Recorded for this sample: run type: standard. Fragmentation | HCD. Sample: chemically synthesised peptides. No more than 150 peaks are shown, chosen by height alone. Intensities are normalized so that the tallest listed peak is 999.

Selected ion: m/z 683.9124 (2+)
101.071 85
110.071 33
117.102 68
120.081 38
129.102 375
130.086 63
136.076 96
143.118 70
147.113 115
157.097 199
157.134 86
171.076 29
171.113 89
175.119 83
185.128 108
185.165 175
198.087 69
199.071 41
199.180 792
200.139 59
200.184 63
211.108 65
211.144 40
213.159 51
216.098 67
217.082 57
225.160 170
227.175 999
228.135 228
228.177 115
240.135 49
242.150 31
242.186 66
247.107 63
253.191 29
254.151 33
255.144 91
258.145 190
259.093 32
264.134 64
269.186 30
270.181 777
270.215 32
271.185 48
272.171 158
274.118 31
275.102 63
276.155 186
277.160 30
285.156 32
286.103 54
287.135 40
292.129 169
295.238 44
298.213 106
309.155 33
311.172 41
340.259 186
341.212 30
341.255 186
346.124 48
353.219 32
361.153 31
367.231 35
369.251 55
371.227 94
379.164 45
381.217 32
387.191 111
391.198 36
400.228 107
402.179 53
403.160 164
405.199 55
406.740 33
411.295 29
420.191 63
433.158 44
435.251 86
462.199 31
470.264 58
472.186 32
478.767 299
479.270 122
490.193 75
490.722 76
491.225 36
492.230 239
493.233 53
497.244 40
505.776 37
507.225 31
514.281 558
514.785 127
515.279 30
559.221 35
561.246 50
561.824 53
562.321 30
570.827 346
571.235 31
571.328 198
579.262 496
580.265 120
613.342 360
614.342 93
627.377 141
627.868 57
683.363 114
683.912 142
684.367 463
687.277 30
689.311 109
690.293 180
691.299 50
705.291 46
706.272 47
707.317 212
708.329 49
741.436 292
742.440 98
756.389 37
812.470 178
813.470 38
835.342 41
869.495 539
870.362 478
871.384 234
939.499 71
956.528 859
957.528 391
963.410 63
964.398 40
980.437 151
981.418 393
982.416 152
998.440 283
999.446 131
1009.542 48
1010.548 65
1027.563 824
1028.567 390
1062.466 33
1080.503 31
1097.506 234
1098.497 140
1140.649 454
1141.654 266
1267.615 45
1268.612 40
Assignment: LLLASGAKVNQPR
Estimated probability: 0.99
Alternatives: none close
Mods: none | Calculated mass: 1365.8092 Da | Precursor mass error: +0.7 ppm | Cleavages seen: 10 of 12
Fragment annotation: 227.175: b2; 956.528: y9; 1027.563: y10; 199.180: a2; 869.495: y8; 1140.649: y11; 957.528: y9 isotope; 1028.567: y10 isotope; 613.342: y5; 570.827: y11++; 478.767: y9++; 741.436: y6; 1141.654: y11 isotope; 571.328: y11++ isotope; 340.259: b3; 812.470: y7; 272.171: y2; 683.912: precursor++; 479.270: y9++ isotope; 228.177: b2 isotope; 185.128: int LA; 400.228: y3; 298.213: int LLA; 742.440: y6 isotope; 614.342: y5 isotope; 255.144: y2-NH3; 157.134: int LA-CO; 435.251: y8++; 101.071: immonium Q; 175.119: y1; 939.499: y9-NH3; 198.087: int ASG-H2O; 216.098: int ASG; 200.184: a2 isotope; 200.139: int AK; 561.824: y11-H2O++; 497.244: y4-NH3; 287.135: int ASGA; 813.470: y7 isotope; 505.776: y10-NH3++; 406.740: y7++; 562.321: y11-H2O++ isotope; 411.295: b4